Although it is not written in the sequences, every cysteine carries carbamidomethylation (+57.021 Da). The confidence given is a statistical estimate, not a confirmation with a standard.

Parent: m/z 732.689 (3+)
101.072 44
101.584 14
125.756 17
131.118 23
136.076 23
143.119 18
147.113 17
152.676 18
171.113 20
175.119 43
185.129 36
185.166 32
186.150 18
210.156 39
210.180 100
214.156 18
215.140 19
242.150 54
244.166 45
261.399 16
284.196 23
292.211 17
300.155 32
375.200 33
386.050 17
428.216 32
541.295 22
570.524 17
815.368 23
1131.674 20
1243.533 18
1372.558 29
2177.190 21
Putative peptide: ADLQLAVIEGDQQTSHDAER, highly likely
PTMs: none; Molecular formula: C90H146N28O36; Monoisotopic mass: 2195.0455 Da; Matched intensity: 29%; Cleavages seen: 7 of 19; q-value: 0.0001; From protein: Hydrogenase maturation factor HypB (hypB, P31902); Position in protein: 126-145; Species: Cupriavidus necator; Order taken from the database: A1-L3, A6-E9, G10-Q13, T14-D17, A18-E19
Fragment ions:
101.072 44 immonium Q
101.584 14 n/a
125.756 17 n/a
131.118 23 n/a
136.076 23 n/a
143.119 18 n/a
147.113 17 n/a
152.676 18 n/a
171.113 20 n/a
175.119 43 y1
185.129 36 n/a
185.166 32 n/a
186.150 18 n/a
210.156 39 n/a
210.180 100 n/a
214.156 18 n/a
215.140 19 n/a
242.150 54 n/a
244.166 45 n/a
261.399 16 n/a
284.196 23 internal-LAV
292.211 17 n/a
300.155 32 b3
375.200 33 y3
386.050 17 n/a
428.216 32 b4
541.295 22 b5
570.524 17 n/a
815.368 23 y7
1131.674 20 n/a
1243.533 18 y11
1372.558 29 n/a
2177.190 21 n/a

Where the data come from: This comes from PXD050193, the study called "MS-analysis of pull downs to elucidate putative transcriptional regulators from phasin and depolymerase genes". Organism of origin: Cupriavidus necator H16. Experimental condition: strain: Re2058/pCB113 (derived from H16); material: promoter pull-down eluate from crude protein extract; medium: mineral salts medium with canola oil and urea; treatment: promoter DNA pull-down. The peptides result from digestion with trypsin. Analysis was carried out on Q Exactive HF. The software merged each recognised isotope cluster into one peak at charge 1.